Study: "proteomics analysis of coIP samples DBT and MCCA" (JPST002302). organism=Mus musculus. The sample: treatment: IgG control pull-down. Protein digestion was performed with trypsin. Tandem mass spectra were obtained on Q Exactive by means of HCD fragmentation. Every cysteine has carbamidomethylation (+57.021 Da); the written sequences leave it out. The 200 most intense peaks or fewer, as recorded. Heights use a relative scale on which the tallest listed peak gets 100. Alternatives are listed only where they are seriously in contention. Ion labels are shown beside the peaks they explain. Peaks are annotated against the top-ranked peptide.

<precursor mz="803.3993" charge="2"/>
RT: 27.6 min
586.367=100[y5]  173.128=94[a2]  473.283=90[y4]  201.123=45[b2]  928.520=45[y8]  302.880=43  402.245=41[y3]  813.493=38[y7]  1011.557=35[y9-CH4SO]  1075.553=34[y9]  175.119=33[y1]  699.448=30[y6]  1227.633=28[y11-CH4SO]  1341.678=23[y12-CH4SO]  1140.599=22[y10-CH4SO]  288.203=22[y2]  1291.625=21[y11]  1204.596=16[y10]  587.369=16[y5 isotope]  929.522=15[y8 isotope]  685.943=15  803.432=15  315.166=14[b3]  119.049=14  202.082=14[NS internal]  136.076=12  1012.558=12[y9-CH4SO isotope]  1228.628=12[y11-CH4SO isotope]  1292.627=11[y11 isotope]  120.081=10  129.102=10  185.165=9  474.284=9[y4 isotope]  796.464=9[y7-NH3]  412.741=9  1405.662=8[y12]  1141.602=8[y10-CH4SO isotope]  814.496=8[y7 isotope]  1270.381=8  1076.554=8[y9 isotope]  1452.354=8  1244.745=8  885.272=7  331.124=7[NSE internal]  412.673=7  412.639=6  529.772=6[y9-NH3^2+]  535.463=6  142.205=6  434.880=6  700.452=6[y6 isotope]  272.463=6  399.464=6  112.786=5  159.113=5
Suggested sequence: SLNSEM[Oxidation]DNILANLR, high, 99%
Modifications: oxidation on M6; Elemental formula: C65H112N20O25S; Calculated monoisotopic mass: 1604.7828 Da; Cleavages seen: 12 of 13; Neutral mass: 1604.784 Da; Order taken from the database: S1-L2